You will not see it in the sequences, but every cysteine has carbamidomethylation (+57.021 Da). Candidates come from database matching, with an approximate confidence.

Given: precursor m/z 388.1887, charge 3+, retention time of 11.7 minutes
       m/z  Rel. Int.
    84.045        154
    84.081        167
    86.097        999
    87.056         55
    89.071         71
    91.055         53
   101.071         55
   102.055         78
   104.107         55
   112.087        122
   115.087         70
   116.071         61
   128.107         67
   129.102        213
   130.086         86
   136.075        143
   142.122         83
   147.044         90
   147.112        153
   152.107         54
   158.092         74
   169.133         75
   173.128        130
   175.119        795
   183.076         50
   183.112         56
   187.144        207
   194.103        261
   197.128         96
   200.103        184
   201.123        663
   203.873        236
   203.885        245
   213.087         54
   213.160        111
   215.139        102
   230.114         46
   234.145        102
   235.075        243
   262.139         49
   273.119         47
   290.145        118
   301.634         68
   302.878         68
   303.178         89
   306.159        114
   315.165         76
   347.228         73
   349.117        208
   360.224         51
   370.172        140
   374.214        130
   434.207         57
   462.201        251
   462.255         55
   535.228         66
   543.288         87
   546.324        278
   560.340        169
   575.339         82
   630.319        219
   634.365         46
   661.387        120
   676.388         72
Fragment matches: 175.119 = y1, 290.145 = y2, 194.103 = y3(2+), 543.288 = y5, 630.319 = y6, 235.075 = b2, 349.117 = b3, 462.201 = b4, 158.092 = y1-17, 273.119 = y2-17, 370.172 = y3-17, 434.207 = a4, 315.165 = internal SNL, 86.097 = Imm-L/I, 87.056 = Imm-N, 112.087 = Imm-R-17
Best hit: M[+15.9949]SNLASGVPDR, probability 99%
Modifications: oxidation on M1
Mass error: -0.5 ppm
Bond coverage: 8 of 10
Measured neutral mass: 1161.544 Da

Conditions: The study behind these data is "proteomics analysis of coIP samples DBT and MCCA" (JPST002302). Biological source: Mus musculus. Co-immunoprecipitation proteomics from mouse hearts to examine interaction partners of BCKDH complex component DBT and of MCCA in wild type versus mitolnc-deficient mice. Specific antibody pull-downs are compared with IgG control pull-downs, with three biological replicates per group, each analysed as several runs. Sample conditions: treatment: IgG control pull-down. For digestion, trypsin was used. Measured on Q Exactive (HCD).